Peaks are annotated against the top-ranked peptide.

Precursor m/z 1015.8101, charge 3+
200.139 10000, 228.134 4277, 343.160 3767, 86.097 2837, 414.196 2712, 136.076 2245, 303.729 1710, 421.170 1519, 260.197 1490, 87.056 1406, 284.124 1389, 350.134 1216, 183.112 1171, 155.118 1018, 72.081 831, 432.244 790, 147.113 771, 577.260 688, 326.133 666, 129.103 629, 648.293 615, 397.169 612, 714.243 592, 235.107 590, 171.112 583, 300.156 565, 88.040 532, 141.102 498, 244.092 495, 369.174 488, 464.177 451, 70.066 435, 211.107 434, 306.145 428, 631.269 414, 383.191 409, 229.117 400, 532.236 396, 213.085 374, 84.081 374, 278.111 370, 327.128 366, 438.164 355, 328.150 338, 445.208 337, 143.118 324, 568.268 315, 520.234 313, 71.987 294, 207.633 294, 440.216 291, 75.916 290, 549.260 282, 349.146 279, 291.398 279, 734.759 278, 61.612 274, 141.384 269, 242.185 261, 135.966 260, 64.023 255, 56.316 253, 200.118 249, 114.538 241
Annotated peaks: 70.066 [P immonium], 72.081 [V immonium], 84.081 [K-NH3 immonium], 86.097 [L/I immonium], 87.056 [a1], 88.040 [D immonium], 129.103 [y1-H2O], 136.076 [Y immonium], 143.118 [int(AV-CO)], 147.113 [y1], 171.112 [int(AV)], 200.139 [a2], 211.107 [b2-NH3], 213.085 [int(PD)], 228.134 [b2], 229.117 [int(ID)], 235.107 [int(AY)], 242.185 [y2-H2O], 244.092 [int(EN)], 260.197 [y2], 284.124 [int(PDA)], 300.156 [int(IDA)], 306.145 [int(AYA)], 326.133 [b3-NH3], 327.128 [int(NPD)], 343.160 [b3], 350.134 [int(DAY)], 383.191 [int(PDAV)], 397.169 [b4-NH3], 414.196 [b4], 421.170 [int(DAYA)], 432.244 [y4], 440.216 [int(VENP)], 549.260 [y9^2+], 577.260 [b5], 631.269 [b6-NH3], 648.293 [b6]
Sequence: NIDAYAVENPDAVAYDGLGHTYTYGDLK (confidence 90%)
Monoisotopic mass: 3044.4040 Da
Bond coverage: 9 of 27
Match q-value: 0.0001
Taxon: Fructobacillus tropaeoli
Measured neutral mass: 3044.408 Da

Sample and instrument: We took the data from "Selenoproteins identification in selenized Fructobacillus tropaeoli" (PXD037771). The origin of the sample is Fructobacillus tropaeoli. Experimental condition: strain: CRL 2034; material: cell-free extract; medium: MRSf; time: 24 h growth; extract: size-exclusion chromatography selenium peak fraction, trypsin digest. Enzyme used for proteolysis: trypsin. The measurements used Q Exactive HF as the mass spectrometer and HCD for fragmentation.